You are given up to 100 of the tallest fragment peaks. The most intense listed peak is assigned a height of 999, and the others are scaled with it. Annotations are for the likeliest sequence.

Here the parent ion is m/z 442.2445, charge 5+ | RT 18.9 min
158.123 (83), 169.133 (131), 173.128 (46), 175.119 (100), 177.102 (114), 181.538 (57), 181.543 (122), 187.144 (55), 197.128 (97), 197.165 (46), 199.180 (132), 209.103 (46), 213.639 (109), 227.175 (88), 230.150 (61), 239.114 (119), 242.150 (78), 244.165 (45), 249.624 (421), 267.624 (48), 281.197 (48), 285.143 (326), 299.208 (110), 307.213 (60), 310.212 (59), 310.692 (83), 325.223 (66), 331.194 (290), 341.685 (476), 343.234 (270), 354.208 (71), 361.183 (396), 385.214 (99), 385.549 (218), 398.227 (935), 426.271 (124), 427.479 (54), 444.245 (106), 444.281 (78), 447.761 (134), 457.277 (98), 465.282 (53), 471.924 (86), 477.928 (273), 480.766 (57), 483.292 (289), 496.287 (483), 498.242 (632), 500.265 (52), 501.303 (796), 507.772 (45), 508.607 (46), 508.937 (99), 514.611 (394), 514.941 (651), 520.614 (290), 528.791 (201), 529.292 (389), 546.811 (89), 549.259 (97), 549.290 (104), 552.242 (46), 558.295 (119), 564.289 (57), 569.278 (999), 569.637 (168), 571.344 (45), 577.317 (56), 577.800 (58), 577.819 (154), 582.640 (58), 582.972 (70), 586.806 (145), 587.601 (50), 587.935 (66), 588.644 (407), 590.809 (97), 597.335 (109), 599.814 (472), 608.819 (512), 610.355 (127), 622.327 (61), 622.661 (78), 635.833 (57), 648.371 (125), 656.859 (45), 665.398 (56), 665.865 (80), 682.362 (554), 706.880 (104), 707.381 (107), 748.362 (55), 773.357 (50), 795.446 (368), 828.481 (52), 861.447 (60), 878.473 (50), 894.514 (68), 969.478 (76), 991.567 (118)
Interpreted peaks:
ion	m/z
y1 +R	175.119
y3 +GE	361.183
y4 +H	498.242
y4^2+	249.624
y5 +A	569.278
y5^2+	285.143
y6 +L	682.362
y6^2+	341.685
y7 +L	795.446
y7^2+	398.227
y8 +V	894.514
y8^2+	447.761
y9 +P	991.567
y9^2+	496.287
y9^3+	331.194
y10^2+ +T	546.811
y11^2+ +T	597.335
y12^2+ +H	665.865
y12^3+	444.245
y13^3+ +T	477.928
y14^3+ +Q	520.614
y15^3+ +F	569.637
y16^3+ +G	588.644
y17^3+ +T	622.327
b2 +KT	230.150
b3 +I	343.234
b4 +T	444.281
b5 +G	501.303
b6 +F	648.371
b9^2+ +QTH	507.772
b10^2+ +T	558.295
b11^2+ +T	608.819
b13^2+ +PV	706.880
y12-18^2+	656.859
y13-18^2+	707.381
b3-18	325.223
b4-18	426.271
b4-18^2+	213.639
b5-18	483.292
b5-18^2+	242.150
b10-18^2+	549.290
b11-18^2+	599.814
int PV-28	169.133
int PV	197.128
int LL-28	199.180
int AH	209.103
int LL	227.175
int TH	239.114
int PVL	310.212
y17^3+ iso1	622.661
Assignment: KTITGFQTHTTPVLLAHGER 0.99
Modifications: none
Calculated mass: 2206.1859 Da
Share of listed intensity explained: 71%
Bonds covered: 17 of 19
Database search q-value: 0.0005
Source protein: 26S proteasome non-ATPase regulatory subunit 2 (PSMD2, Q13200)
Taxon: Homo sapiens
Neutral mass: 2206.186 Da

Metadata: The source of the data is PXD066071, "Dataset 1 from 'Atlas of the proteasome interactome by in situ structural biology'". The sample originates from Homo sapiens. The sample: treatment: in situ SDA crosslinking with UV; fraction: SEC fraction 8. Enzyme: trypsin. Instrument for these spectra: Orbitrap Eclipse.